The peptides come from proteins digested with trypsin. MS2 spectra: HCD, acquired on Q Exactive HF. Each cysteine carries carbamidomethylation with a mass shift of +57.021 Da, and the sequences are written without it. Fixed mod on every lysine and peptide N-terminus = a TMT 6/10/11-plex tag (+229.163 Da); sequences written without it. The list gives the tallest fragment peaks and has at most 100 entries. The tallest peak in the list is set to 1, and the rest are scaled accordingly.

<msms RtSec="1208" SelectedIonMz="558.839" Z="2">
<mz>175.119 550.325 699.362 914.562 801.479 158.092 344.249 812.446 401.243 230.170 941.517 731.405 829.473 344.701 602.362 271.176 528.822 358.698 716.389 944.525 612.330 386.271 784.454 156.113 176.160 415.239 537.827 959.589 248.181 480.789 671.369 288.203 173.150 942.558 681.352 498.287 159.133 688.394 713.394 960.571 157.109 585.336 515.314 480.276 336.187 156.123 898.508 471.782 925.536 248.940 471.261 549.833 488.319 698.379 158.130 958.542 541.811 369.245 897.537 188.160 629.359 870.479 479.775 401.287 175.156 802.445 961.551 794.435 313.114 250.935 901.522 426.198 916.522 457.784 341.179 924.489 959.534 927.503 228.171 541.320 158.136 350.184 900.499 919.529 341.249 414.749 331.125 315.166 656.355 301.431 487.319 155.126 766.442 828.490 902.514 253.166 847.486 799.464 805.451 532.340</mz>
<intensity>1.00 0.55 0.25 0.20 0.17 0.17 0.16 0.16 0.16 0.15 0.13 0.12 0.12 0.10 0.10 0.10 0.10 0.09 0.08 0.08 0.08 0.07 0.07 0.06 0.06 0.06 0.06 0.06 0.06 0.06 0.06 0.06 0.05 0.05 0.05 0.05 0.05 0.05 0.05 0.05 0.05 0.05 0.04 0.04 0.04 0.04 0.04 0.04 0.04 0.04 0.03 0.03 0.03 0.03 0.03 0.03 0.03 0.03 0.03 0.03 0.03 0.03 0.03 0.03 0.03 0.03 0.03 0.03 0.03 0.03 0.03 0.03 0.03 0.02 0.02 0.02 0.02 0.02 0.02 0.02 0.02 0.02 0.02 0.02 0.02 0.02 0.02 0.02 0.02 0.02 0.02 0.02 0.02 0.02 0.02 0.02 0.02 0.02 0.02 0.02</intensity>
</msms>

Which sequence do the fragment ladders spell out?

Precursor record: m/z 558.839 | charge 2+ | neutral mass 1115.663 Da.

y ladder, starting at 19.018 for water plus a proton, read from the C-terminus:
y1 175.119: +156.101 = R
y2 288.203: +113.084 = L/I
y3 401.287: +113.084 = L/I
y4 488.319: +87.032 = S
y5 602.362: +114.043 = N
y6 731.405: +129.043 = E
Delta mass, final y ion to intact peptide (MH+): 385.27 = R with the terminal +229.16

Series: b; read from: N-terminus; start: a proton (1.007):
b1 386.271: +385.264 = R with the terminal +229.16
b2 515.314: +129.043 = E
b3 629.359: +114.045 = N
b4 716.389: +87.030 = S
b5 829.473: +113.084 = L/I
b6 942.558: +113.085 = L/I
Spacing between the final b ion and MH+ minus water: 156.10 = R

The match is RENSLLR (calculated mass 1115.661 Da). Telling L from I takes more than these masses.

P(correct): 0.99
Peaks accounted for:
  175.119 y1
  550.325 parent-NH3^2
  699.362 b4-NH3
  914.562 a6
  801.479 a5
  158.092 y1-NH3
  812.446 b5-NH3
  230.170 whole tag
  731.405 y6
  829.473 b5
  602.362 y5
  271.176 y2-NH3
  358.698 b4^2
  716.389 b4
  612.330 b3-NH3
  386.271 b1
  415.239 b5^2
  288.203 y2
  942.558 b6
  498.287 b2-NH3
  688.394 a4
  713.394 y6-H2O
  157.109 y1-H2O
  585.336 y5-NH3
  515.314 b2
  471.782 b6^2
  925.536 b6-NH3
  549.833 parent-H2O^2
  488.319 y4
  698.379 b4-H2O
  629.359 b3
  401.287 y3
  313.114 int(ENS-H2O)
  350.184 b4-NH3^2
  331.125 int(ENS)
  315.166 int(NSL)
  487.319 a2